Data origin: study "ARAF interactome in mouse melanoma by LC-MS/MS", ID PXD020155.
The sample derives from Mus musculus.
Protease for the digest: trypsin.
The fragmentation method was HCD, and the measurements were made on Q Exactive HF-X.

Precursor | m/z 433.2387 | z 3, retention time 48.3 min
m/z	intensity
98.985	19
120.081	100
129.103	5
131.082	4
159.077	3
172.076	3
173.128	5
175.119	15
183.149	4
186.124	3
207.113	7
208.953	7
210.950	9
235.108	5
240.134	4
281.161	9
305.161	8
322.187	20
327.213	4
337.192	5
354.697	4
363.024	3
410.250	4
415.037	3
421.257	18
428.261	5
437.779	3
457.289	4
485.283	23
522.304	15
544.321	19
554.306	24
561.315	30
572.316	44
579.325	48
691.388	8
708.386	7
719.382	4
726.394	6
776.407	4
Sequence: RIGTGSFGTVFR
Confidence: very high
Modifications: none
Chemical formula: C58H92N18O16
Monoisotopic mass: 1296.6939 Da
Precursor mass error: +0.3 ppm
Share of listed intensity explained: 86%
Protein match: Serine/threonine-protein kinase A-Raf (Araf, P04627)
Location: 313-324
Organism: Mus musculus
Annotated peaks:
Imm-F: 120.08
internal-GT-CO: 131.08
internal-GT: 159.08
y1: 175.12
internal-SF-CO: 207.11
internal-SF: 235.11
y5-H2O++: 281.16
y2-NH3: 305.16
y2: 322.19
b3: 327.21
y6-H2O++: 354.70
b4-H2O: 410.25
y3: 421.26
b4: 428.26
a5: 457.29
b5: 485.28
y4: 522.30
a6: 544.32
b6-H2O: 554.31
y5-H2O: 561.32
b6: 572.32
y5: 579.33
a7: 691.39
y6-H2O: 708.39
b7: 719.38
y6: 726.39
b8: 776.41